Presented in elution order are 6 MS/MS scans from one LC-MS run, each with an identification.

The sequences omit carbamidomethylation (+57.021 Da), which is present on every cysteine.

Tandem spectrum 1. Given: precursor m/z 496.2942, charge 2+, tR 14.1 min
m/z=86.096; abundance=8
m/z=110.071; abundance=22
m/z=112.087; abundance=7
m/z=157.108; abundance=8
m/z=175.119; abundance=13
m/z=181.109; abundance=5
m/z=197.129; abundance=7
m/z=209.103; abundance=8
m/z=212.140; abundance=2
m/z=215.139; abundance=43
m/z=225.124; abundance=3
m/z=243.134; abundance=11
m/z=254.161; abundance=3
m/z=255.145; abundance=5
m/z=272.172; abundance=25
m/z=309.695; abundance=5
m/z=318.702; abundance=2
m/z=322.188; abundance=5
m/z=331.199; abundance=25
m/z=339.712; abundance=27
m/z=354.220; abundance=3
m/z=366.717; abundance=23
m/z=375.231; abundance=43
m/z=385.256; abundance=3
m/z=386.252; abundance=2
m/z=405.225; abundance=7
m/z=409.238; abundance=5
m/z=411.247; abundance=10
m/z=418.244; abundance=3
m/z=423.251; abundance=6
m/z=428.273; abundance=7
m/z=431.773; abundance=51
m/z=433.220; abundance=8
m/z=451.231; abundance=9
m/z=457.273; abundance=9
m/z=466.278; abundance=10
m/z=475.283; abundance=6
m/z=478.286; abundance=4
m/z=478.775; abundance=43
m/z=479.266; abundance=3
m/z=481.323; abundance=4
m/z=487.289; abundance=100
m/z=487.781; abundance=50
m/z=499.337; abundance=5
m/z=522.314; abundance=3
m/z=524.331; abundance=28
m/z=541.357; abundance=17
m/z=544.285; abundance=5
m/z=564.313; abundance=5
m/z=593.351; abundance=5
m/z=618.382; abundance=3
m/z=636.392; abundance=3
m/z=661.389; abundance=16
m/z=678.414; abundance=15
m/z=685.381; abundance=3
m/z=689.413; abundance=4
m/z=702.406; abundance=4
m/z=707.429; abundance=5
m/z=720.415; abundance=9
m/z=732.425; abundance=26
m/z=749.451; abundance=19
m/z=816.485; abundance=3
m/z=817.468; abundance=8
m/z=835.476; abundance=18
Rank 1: EIAHLRPR
Posterior probability: 99%
Peak labels: imm(L/I) at 86.10, imm(H) at 110.07, imm(R-NH3) at 112.09, y1-H2O+ at 157.11, y1+ at 175.12, AH-CO internal at 181.11, AH internal at 209.10, a2+ at 215.14, b2-H2O+ at 225.12, b2+ at 243.13, y2-H2O+ at 254.16, y2-NH3+ at 255.15, y2+ at 272.17, IAH internal at 322.19, y5-NH3++ at 331.20, y5++ at 339.71, y6-NH3++ at 366.72, y6++ at 375.23, b7++ at 409.24, y3-NH3+ at 411.25, y3+ at 428.27, y7++ at 431.77, b4-H2O+ at 433.22, b4+ at 451.23, AHLR internal at 478.29, precursor-H2O++ at 487.29, precursor-NH3++ at 487.78, y4-NH3+ at 524.33, y4+ at 541.36, b5+ at 564.31, y5-NH3+ at 661.39, y5+ at 678.41, b6-H2O+ at 702.41, b6+ at 720.42, y6-NH3+ at 732.43, y6+ at 749.45, b7+ at 817.47

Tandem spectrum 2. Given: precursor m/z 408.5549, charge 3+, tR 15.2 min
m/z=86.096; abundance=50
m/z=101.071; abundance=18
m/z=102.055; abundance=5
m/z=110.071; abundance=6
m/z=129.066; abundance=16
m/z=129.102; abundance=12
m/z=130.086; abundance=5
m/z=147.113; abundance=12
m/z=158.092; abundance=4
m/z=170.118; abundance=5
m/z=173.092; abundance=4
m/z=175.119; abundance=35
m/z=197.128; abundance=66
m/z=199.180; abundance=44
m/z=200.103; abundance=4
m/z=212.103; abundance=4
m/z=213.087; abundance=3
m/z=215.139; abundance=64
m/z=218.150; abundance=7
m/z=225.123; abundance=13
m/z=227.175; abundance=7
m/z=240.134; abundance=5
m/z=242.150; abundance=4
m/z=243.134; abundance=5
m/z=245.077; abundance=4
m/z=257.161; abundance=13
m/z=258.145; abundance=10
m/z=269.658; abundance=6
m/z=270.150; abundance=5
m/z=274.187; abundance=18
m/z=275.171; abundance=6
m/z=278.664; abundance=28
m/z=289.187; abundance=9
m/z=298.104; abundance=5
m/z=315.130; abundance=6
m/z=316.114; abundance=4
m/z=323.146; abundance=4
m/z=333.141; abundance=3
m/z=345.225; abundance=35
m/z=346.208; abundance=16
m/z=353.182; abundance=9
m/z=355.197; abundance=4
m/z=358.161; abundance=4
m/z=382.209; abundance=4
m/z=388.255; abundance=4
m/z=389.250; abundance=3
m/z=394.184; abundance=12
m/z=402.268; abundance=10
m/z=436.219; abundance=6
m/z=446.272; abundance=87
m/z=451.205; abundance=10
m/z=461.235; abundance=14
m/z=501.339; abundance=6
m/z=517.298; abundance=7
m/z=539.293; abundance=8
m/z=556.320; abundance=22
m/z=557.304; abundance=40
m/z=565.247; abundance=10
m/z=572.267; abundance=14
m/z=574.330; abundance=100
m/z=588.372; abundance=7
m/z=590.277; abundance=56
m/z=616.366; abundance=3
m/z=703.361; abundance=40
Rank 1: HGAGAGNASVLAAK
Posterior probability: 90%
Peak labels: imm(L/I) at 86.10, imm(H) at 110.07, y1-H2O+ at 129.10, y1-NH3+ at 130.09, y1+ at 147.11, y2+ at 218.15, y3+ at 289.19, b4+ at 323.15, b5+ at 394.18, y4+ at 402.27, b6+ at 451.21, y5+ at 501.34, b7+ at 565.25, y6+ at 588.37

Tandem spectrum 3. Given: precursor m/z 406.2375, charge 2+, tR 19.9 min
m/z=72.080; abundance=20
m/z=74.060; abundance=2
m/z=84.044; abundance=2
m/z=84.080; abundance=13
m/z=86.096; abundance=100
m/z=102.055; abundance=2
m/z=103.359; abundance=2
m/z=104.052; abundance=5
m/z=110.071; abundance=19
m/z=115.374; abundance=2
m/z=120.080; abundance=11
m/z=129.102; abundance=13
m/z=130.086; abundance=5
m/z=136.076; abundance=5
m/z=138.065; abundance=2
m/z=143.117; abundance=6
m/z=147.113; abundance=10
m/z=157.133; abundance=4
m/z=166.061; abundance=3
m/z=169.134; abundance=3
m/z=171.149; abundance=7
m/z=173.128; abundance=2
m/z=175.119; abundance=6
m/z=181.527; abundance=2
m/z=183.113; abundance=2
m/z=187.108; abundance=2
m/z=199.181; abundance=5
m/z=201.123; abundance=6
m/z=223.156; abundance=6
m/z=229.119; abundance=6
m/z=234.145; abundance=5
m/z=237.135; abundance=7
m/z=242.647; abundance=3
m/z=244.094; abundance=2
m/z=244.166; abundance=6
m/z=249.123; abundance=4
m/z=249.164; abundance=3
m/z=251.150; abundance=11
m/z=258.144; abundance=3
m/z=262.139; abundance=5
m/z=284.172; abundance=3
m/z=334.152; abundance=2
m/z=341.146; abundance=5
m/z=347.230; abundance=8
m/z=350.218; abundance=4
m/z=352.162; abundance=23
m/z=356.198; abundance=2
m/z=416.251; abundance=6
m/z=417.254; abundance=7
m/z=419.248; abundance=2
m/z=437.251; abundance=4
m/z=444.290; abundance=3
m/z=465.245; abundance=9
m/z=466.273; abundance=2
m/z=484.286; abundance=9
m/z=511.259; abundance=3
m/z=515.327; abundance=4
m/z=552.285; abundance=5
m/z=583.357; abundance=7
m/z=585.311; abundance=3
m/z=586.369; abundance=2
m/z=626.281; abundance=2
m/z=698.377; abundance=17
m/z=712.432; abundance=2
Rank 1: IDVHLSK
Posterior probability: 99%
Peak labels: imm(V) at 72.08, imm(K-NH3) at 84.08, imm(L/I) at 86.10, imm(H) at 110.07, y1-H2O+ at 129.10, y1-NH3+ at 130.09, y1+ at 147.11, a2+ at 201.12, HL-CO internal at 223.16, b2+ at 229.12, y2+ at 234.15, VH internal at 237.14, y4++ at 242.65, HL internal at 251.15, y3+ at 347.23, VHL internal at 350.22, DVH internal at 352.16, a4+ at 437.25, b4+ at 465.25, y4-H2O+ at 466.27, y4+ at 484.29, y5+ at 583.36, y6+ at 698.38

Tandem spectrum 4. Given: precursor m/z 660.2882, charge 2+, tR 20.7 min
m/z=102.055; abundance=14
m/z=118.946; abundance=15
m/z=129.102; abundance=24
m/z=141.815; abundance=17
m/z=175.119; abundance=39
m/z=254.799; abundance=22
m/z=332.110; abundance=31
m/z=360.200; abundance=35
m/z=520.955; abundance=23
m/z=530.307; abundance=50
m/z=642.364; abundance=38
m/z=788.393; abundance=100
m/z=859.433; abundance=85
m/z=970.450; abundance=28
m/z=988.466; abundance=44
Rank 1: SDEEAEEGLGAGR
Posterior probability: 99%
Peak labels: imm(E) at 102.06, y1+ at 175.12, b3+ at 332.11, y4+ at 360.20, y6+ at 530.31, y8+ at 788.39, y9+ at 859.43, y10+ at 988.47

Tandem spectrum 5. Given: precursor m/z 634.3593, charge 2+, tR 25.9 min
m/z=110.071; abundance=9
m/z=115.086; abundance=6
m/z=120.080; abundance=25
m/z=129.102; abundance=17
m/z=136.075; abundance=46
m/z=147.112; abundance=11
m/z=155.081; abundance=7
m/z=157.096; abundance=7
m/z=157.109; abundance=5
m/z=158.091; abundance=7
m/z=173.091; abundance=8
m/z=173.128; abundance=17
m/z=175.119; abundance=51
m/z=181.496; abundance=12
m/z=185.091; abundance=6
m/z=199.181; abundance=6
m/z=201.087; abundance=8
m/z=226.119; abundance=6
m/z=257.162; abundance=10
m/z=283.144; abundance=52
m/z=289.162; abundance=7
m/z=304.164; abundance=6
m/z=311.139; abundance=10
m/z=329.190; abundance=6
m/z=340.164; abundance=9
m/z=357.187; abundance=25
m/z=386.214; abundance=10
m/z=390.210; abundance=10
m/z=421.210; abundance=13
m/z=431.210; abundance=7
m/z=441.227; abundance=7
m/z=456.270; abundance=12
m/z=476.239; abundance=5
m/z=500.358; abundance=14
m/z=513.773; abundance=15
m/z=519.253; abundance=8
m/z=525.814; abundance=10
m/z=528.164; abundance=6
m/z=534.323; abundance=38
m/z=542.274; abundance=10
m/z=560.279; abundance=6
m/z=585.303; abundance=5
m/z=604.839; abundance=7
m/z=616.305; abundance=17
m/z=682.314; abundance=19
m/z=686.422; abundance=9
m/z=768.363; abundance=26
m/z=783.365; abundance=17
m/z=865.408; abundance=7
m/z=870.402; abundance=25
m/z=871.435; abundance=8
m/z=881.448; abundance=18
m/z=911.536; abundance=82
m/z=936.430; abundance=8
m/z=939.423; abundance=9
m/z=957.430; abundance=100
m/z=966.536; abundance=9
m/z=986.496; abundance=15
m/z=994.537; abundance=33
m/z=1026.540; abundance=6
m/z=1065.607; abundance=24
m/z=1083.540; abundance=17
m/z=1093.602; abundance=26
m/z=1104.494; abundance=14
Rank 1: AERPQGELLVR
Posterior probability: 99%
Peak labels: y1-H2O+ at 157.11, y1-NH3+ at 158.09, a2+ at 173.09, y1+ at 175.12, b2+ at 201.09, PQ internal at 226.12, y2-NH3+ at 257.16, b5-NH3++ at 283.14, a3+ at 329.19, b3-NH3+ at 340.16, b3+ at 357.19, b8++ at 441.23, y8++ at 456.27, y4+ at 500.36, y9-NH3++ at 525.81, y9++ at 534.32, y6+ at 686.42, b7+ at 768.36, b8+ at 881.45, y8+ at 911.54, a9+ at 966.54, b9+ at 994.54, a10+ at 1065.61, b10+ at 1093.60

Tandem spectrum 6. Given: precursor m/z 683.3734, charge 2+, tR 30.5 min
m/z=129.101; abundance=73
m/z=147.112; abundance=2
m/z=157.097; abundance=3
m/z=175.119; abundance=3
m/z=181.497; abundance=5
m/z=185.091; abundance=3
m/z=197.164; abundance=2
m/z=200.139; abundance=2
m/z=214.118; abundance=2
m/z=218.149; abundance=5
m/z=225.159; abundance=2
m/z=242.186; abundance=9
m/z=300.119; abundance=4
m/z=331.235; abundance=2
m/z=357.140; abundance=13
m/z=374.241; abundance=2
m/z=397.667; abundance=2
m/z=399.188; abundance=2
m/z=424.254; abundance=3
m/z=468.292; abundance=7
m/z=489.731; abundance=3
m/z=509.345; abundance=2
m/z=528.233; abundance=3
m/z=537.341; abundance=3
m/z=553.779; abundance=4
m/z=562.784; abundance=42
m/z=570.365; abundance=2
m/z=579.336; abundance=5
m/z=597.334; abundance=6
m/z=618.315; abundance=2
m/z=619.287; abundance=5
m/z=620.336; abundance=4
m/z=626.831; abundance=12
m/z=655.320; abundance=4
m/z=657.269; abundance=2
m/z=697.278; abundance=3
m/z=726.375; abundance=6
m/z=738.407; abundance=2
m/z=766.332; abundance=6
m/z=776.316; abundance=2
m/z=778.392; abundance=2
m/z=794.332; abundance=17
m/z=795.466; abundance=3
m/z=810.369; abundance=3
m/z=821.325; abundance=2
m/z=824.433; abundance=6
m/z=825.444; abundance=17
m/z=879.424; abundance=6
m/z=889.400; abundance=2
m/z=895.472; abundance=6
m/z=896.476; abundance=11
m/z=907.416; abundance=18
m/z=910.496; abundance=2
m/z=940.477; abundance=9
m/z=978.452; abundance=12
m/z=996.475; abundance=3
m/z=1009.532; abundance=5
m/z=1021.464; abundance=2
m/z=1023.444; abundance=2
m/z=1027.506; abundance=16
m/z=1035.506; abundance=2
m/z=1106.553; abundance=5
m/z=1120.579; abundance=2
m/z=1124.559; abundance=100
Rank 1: IKPSDVEEHIAK
Posterior probability: 99%
Peak labels: y1-H2O+ at 129.10, y1+ at 147.11, PS-CO internal at 157.10, PS internal at 185.09, y2-H2O+ at 200.14, y2+ at 218.15, b2-NH3+ at 225.16, b2+ at 242.19, PSD internal at 300.12, y3+ at 331.24, PSDV internal at 399.19, y4+ at 468.29, PSDVE internal at 528.23, y10-H2O++ at 553.78, y10++ at 562.78, y5+ at 597.33, y11-NH3++ at 618.32, y11++ at 626.83, PSDVEE internal at 657.27, y6+ at 726.38, y7+ at 825.44, y8+ at 940.48, y9+ at 1027.51, b9+ at 1035.51, y10-H2O+ at 1106.55, y10+ at 1124.56

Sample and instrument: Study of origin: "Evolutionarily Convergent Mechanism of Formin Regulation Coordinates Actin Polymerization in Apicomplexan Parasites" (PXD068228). Source organism: Toxoplasma gondii ME49. Conditions of this sample: strain: ME49; extract: in-gel tryptic digest. The proteins had been digested by trypsin. Spectra from Orbitrap Eclipse.